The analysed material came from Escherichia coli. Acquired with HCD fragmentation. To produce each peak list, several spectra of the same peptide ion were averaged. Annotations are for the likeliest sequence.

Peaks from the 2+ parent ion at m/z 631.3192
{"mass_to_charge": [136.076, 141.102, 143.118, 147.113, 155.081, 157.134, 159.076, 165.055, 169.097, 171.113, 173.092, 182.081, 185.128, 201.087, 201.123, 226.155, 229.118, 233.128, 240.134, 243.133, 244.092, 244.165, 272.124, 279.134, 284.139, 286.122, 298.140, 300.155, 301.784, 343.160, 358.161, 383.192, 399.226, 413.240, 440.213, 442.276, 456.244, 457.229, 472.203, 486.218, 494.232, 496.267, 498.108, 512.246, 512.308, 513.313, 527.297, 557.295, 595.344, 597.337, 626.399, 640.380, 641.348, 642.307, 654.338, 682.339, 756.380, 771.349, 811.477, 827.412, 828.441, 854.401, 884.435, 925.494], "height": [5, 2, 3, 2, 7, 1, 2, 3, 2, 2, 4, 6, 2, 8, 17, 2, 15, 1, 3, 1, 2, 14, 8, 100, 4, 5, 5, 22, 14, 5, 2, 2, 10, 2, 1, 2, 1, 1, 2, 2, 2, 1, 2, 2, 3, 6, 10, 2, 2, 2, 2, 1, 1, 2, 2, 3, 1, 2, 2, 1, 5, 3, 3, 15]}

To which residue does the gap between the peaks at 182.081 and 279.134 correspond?
That is a gap of 97.053, so it matches proline (P) (residue mass 97.053).

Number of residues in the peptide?
Residue count: 12.

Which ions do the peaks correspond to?
y1+ at 182.081, y2+ at 279.134, b2+ at 229.118, b3+ at 300.155, b4+ at 399.226, b5+ at 512.308, b6+ at 641.348, b7+ at 756.380, b8+ at 827.412, b9+ at 884.435, a2+ at 201.123, internal-AV-CO at 143.118, internal-IA-CO at 157.134, internal-AV at 171.113, internal-IA at 185.128, internal-LE at 243.133, internal-DAG at 244.092, internal-DAGV at 343.160, internal-LED at 358.161, internal-AVLE at 413.240, internal-VLED at 457.229, immonium Y at 136.076

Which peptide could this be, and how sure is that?
DIAVLEDAGVPY, probability 99%

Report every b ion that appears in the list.
b2, b3, b4, b5, b6, b7, b8 and b9.

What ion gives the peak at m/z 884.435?
m/z 884.435 is assigned as b9+, that is, the first 9 residues (DIAVLEDAG), charge 1+.